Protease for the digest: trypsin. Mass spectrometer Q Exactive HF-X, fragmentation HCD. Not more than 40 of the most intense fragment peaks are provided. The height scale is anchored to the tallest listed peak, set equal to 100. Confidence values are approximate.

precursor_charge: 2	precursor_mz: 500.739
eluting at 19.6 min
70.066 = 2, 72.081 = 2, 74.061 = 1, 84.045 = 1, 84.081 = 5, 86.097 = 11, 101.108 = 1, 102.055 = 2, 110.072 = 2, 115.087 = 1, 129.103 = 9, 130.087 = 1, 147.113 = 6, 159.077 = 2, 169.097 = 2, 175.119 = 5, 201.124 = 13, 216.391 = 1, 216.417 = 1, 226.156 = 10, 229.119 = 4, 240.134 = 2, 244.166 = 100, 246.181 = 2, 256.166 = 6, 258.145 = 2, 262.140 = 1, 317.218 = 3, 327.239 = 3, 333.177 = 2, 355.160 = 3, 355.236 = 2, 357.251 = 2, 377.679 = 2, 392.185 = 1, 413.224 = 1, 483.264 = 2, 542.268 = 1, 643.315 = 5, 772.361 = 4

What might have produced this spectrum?
DLETEHTR (99%)

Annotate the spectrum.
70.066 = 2 n/a, 72.081 = 2 n/a, 74.061 = 1 imm. T, 84.045 = 1 imm. E-18, 84.081 = 5 n/a, 86.097 = 11 imm. L/I, 101.108 = 1 n/a, 102.055 = 2 imm. E, 110.072 = 2 imm. H, 115.087 = 1 n/a, 129.103 = 9 n/a, 130.087 = 1 n/a, 147.113 = 6 n/a, 159.077 = 2 n/a, 169.097 = 2 n/a, 175.119 = 5 y1, 201.124 = 13 a2, 216.391 = 1 n/a, 216.417 = 1 n/a, 226.156 = 10 n/a, 229.119 = 4 b2, 240.134 = 2 n/a, 244.166 = 100 n/a, 246.181 = 2 n/a, 256.166 = 6 n/a, 258.145 = 2 n/a, 262.140 = 1 n/a, 317.218 = 3 n/a, 327.239 = 3 n/a, 333.177 = 2 n/a, 355.160 = 3 n/a, 355.236 = 2 n/a, 357.251 = 2 n/a, 377.679 = 2 y6-18^2, 392.185 = 1 n/a, 413.224 = 1 y3, 483.264 = 2 n/a, 542.268 = 1 y4, 643.315 = 5 y5, 772.361 = 4 y6